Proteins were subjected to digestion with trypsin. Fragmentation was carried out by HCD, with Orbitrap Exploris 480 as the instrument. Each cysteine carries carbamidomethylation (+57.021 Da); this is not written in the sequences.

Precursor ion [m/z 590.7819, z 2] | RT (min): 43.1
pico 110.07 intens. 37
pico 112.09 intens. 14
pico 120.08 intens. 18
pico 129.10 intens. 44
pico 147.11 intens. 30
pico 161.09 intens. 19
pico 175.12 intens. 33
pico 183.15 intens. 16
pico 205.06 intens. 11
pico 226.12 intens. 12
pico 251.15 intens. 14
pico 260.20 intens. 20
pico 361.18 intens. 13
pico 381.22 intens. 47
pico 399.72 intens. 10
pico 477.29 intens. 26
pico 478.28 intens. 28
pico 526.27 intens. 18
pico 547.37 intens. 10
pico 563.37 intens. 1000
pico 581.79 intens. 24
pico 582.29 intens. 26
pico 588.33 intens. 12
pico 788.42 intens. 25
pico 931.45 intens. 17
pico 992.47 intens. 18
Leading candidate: TSGM[+15.9949]AEVNDIK (90%)
PTMs: oxidation on M4 | Elemental formula: C47H81N13O20S | Theoretical neutral mass: 1179.5442 Da | Error: +4.3 ppm | Share of listed intensity explained: 11% | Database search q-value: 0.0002 | Order not shown by the fragments: T1-S2, G3-M4, A5-E6, V7-D9
Fragment matches: 147.11 is y1 | 260.20 is y2 | 588.33 is y5 | 788.42 is y7 | 992.47 is y9 | 129.10 is y1-H2O | 161.09 is a2